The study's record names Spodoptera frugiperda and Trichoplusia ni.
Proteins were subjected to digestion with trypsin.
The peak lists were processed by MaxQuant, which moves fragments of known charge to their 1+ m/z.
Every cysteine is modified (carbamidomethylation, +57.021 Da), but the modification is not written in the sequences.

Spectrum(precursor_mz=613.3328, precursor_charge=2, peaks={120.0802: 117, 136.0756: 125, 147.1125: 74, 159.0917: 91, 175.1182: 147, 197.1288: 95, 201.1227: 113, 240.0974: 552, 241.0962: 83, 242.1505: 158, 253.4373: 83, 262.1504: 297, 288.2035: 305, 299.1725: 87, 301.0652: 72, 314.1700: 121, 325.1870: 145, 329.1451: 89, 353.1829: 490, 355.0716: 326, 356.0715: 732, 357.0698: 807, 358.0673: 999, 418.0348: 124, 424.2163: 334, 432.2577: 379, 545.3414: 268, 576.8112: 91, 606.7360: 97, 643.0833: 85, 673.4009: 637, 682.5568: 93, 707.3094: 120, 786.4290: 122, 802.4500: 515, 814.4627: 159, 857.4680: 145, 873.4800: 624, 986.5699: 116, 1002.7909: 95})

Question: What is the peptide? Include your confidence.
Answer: [-17.0265]-QQLAEQLAVSR (prob. 0.99)

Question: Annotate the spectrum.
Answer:
175.12	y1
262.15	y2
432.26	y4
545.34	y5
673.40	y6
802.45	y7
873.48	y8
986.57	y9
240.10	b2
353.18	b3
424.22	b4
325.19	a3
242.15	internal-QL
314.17	internal-LAE
329.15	internal-AEQ

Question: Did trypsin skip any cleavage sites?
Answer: No site was missed.